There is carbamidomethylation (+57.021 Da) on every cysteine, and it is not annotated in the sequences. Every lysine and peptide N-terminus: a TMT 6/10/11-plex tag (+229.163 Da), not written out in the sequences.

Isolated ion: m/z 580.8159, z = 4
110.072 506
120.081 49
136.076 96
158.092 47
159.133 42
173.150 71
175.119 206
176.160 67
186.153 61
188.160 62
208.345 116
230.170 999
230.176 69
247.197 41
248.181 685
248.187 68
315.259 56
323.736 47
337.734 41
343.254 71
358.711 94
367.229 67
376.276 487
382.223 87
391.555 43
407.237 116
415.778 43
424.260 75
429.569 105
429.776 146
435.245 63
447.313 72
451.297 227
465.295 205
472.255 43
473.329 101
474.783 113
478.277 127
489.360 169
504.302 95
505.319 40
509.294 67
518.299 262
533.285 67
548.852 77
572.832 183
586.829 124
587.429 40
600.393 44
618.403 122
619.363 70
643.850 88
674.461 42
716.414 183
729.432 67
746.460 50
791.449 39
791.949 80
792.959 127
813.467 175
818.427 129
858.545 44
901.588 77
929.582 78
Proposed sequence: KMETSHNQCQELK [secure, 99%]
Molecular formula: C89[13C]12H169N24[15N]3O30S2
Share of listed intensity explained: 42%
Taxon: Homo sapiens
What each peak is: 376.276 -> y1, 489.360 -> y2, 618.403 -> y3, 746.460 -> y4, 587.429 -> b1, 424.260 -> b3++, 474.783 -> b4++, 518.299 -> b5++, 586.829 -> b6++, 391.555 -> b6+++, 643.850 -> b7++, 429.569 -> b7+++, 472.255 -> b8+++, 600.393 -> y3-H2O, 729.432 -> y4-NH3, 509.294 -> b5-H2O++, 110.072 -> H immonium, 230.170 -> intact tag
Likely co-fragmented peptide: SKPSAPPNEK (3+, m/z 581.35): 505.319 -> y2, 619.363 -> y3, 674.461 -> b2, 716.414 -> y4, 813.467 -> y5, 858.545 -> b4, 929.582 -> b5

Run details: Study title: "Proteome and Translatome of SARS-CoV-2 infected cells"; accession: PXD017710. Species of origin: Homo sapiens. Experimental condition: run type: fraction series; material: cells; fraction: 5. The proteins had been digested by trypsin. Tandem mass spectra were obtained on Q Exactive HF by means of HCD fragmentation.